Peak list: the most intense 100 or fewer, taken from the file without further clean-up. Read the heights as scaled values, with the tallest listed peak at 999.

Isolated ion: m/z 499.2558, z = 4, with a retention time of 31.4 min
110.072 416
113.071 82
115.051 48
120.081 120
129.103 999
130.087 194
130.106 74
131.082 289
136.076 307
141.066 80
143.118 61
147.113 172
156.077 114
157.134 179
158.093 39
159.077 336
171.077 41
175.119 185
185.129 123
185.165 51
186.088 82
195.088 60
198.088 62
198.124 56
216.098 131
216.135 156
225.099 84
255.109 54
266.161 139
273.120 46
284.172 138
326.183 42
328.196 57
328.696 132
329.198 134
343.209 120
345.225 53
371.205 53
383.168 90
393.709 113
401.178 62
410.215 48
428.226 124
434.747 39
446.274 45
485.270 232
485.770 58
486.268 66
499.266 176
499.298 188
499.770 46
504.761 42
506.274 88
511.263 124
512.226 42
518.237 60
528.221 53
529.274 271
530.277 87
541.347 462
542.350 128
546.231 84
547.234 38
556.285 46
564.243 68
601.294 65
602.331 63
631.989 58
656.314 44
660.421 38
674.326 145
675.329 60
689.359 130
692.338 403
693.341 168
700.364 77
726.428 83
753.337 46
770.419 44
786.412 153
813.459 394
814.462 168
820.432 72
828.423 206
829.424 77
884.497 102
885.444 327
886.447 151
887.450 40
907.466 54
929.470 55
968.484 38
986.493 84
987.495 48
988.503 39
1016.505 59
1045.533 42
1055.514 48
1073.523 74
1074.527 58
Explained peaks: 129.103 = y1-H2O, 110.072 = immonium H, 692.338 = y6, 159.077 = b2, 136.076 = immonium Y, 131.082 = a2, 529.274 = y5, 130.087 = y1-NH3, 147.113 = y1, 693.341 = y6 13C, 674.326 = y6-H2O, 266.161 = y2-H2O, 284.172 = y2, 216.098 = b3, 428.226 = y4, 511.263 = y5-H2O, 383.168 = int TGSH, 530.277 = y5 13C, 986.493 = b10, 186.088 = int GGA, 141.066 = b2-H2O, 130.106 = y1-H2O 13C, 820.432 = y7, 486.268 = int DRLT, 198.088 = b3-H2O, 675.329 = y6-H2O 13C, 907.466 = y8, 371.205 = y3, 987.495 = b10 13C, 410.215 = y4-H2O, 770.419 = b8, 504.761 = y9++, 988.503 = b10 13C2, 968.484 = b10-H2O
Best hit: TGGAVDRLTDTSKYTGSHK
Confidence: high
Mods: none | Calculated monoisotopic mass: 1992.9865 Da | Mass error: +3.8 ppm | Share of listed intensity explained: 45% | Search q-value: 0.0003 | Protein match: Tubulin polymerization-promoting protein family member 3 (Tppp3, Q9CRB6) | Position in protein: 118-136 | Species: Mus musculus | Residues the ladder does not order: T1-G2, A4-L8, T9-D10

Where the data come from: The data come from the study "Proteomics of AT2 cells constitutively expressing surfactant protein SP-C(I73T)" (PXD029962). The sample analysed here came from Mus musculus. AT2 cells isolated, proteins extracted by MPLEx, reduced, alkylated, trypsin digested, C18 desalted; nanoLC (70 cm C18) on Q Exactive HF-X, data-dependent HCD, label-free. Experimental condition: strain: C57BL/6J; material: isolated lung alveolar type 2 cells; genotype: Sftpc I73T knock-in (I73T/CreERT). Proteins were digested with trypsin. Peptide fragmentation: HCD.